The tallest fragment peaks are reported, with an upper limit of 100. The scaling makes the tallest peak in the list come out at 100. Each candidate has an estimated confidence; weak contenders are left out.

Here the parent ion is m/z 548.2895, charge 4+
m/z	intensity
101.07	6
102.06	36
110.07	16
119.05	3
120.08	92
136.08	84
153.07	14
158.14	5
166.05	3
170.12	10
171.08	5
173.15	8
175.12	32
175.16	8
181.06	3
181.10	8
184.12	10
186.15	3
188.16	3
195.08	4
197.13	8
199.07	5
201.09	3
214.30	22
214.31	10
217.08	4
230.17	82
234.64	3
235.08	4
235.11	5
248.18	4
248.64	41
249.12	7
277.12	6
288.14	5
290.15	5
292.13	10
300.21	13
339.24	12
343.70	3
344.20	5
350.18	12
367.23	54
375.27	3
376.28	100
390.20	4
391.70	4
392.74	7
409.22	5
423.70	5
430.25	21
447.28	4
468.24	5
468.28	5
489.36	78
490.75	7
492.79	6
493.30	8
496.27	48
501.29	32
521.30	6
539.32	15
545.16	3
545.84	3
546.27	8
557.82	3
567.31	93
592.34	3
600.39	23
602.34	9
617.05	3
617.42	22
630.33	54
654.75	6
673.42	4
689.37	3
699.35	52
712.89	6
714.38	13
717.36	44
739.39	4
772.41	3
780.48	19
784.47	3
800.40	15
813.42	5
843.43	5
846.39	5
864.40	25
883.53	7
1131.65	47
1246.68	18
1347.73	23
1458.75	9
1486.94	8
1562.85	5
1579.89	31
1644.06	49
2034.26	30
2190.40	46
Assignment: [TMT6plex]-HEAFETDFTVHK[TMT6plex]DR (99%)
Elemental formula: C92[13C]8H150N24[15N]2O29
Calculated mass: 2189.1271 Da
Precursor error: +0.8 ppm
Protein match: Spectrin alpha chain, non-erythrocytic 1 (SPTAN1, Q13813)
Measured neutral mass: 2189.129 Da
Residues the ladder does not order: H11-K12
Peak identities: 102.06 immonium E, 110.07 immonium H, 120.08 immonium F, 175.12 y1, 184.12 b1^2, 230.17 whole tag, 248.64 b2^2, 290.15 y2, 339.24 a1, 367.23 b1, 392.74 y4^2, 468.28 a2, 492.79 y6^2, 496.27 b2, 539.32 a3, 557.82 y7-17^2, 567.31 b3, 714.38 b4, 784.47 y4, 843.43 b5, 883.53 y5, 1131.65 y7, 1246.68 y8, 1347.73 y9, 1458.75 y10-18

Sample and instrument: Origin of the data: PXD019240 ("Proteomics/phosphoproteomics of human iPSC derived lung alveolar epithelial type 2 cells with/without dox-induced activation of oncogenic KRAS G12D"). Species sampled: Homo sapiens. Conditions of this sample: strain: iPSC line with NKX2-1 GFP and SFTPC tdTomato reporters; material: iPSC-derived alveolar epithelial type 2 cells; genotype: doxycycline-inducible KRAS G12D in AAVS1; extract: whole proteome; tmt mix: doxycycline vs vehicle. The enzyme used for digestion was trypsin. Note that the instrument was Q Exactive HF-X. Multiply charged fragments may be listed at their singly charged m/z, since the data were charge-deconvoluted.